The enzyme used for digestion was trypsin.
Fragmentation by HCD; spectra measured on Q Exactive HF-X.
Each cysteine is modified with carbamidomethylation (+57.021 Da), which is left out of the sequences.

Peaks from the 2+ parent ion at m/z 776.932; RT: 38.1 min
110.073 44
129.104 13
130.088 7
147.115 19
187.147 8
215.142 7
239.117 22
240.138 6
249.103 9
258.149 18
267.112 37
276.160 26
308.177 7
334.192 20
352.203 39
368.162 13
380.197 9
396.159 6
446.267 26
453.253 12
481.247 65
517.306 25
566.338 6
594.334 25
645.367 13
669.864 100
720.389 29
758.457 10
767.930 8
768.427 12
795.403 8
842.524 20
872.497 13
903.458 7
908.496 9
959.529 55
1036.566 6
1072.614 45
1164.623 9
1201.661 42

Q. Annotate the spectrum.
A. y1 +K = 147.115 | y2 +E = 276.160 | y4 +GI = 446.267 | y5 +A = 517.306 | y6 +Q = 645.367 | y7 +L = 758.457 | y8 +N = 872.497 | y9 +S = 959.529 | y10 +I = 1072.614 | y11 +E = 1201.661 | y12++ +H = 669.864 | y13++ +T = 720.389 | b2 +IT = 215.142 | b3 +H = 352.203 | b4 +E = 481.247 | b5 +I = 594.334 | b8 +SNL = 908.496 | b9 +Q = 1036.566 | b11 +AG = 1164.623 | y1-H2O = 129.104 | y1-NH3 = 130.088 | y2-H2O = 258.149 | b3-H2O = 334.192 | a2 = 187.147 | a4 = 453.253 | a5 = 566.338 | p-H2O++ = 767.930 | int(TH) = 239.117 | int(HE-H2O) = 249.103 | int(HE) = 267.112 | int(THE) = 368.162 | int(HEI) = 380.197 | immonium H = 110.073 | p-H2O++ isotope = 768.427

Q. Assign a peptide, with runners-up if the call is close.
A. ITHEISNLQAGIEK
Conf.: 0.99
Competing matches: none in contention

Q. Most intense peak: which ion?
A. The signal at m/z 669.864 is annotated y12++: the last 12 residues (HEISNLQAGIEK), charge 2+.

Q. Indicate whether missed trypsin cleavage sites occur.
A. Zero.